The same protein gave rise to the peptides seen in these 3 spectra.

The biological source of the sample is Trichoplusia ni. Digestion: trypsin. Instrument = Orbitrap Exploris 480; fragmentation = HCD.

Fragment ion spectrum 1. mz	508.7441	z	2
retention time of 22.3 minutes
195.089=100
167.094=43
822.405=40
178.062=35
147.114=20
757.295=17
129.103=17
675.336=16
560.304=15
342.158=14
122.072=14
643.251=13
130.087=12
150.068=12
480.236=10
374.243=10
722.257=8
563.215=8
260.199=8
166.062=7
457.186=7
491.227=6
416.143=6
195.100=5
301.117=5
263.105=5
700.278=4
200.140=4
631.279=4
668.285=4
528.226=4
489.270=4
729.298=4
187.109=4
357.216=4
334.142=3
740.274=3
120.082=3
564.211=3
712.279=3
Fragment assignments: 147.11: y1; 260.20: y2; 374.24: y3; 489.27: y4; 560.30: y5; 675.34: y6; 822.41: y7; 480.24: y8++; 195.09: b2; 342.16: b3; 457.19: b4; 528.23: b5; 643.25: b6; 757.30: b7; 129.10: y1-H2O; 130.09: y1-NH3; 357.22: y3-NH3; 740.27: b7-NH3; 167.09: a2; 729.30: a7; 263.11: internal FD; 301.12: internal ADN; 334.14: internal FDA; 416.14: internal DADN; 120.08: imm(F)
Top hit: GHFDADNIK, near certain, 99%

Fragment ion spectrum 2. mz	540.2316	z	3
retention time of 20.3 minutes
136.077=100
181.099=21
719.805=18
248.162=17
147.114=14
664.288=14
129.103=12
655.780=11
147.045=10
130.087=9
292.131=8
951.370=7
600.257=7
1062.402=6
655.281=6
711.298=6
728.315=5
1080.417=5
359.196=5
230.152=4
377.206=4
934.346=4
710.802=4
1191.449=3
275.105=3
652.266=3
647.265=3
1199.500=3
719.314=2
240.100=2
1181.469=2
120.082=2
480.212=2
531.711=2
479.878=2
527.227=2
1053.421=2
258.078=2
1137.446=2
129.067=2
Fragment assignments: 147.11: y1; 248.16: y2; 377.21: y3; 652.27: y5; 1199.50: y9; 600.26: y9++; 664.29: y10++; 728.32: y11++; 292.13: b2; 129.10: y1-H2O; 130.09: y1-NH3; 230.15: y2-H2O; 359.20: y3-H2O; 655.28: y10-H2O++; 655.78: y10-NH3++; 719.31: y11-H2O++; 719.81: y11-NH3++; 275.11: b2-NH3; 120.08: imm(F); 136.08: imm(Y)
Top hit: YQQFERDC[+57.0215]DETK, near certain, 99%

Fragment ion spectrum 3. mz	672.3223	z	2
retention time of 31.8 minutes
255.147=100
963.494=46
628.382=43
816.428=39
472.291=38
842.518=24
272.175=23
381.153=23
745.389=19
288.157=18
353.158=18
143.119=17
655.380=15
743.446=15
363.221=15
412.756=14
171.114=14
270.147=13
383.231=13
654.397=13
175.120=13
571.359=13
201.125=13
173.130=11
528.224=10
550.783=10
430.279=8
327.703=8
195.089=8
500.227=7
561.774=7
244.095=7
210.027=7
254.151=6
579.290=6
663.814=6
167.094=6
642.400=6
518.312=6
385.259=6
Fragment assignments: 175.12: y1; 430.28: y4; 745.39: y7; 816.43: y8; 963.49: y9; 550.78: y10++; 579.29: y11++; 244.10: b3; 381.15: b4; 528.22: b5; 353.16: a4; 500.23: a5; 663.81: parent-NH3++
Top hit: DAGHFAAEDIAAR, near certain, 99%

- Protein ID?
  Spectrin alpha chain isoform X1 (LOC113494614, A0A7E5VKL6).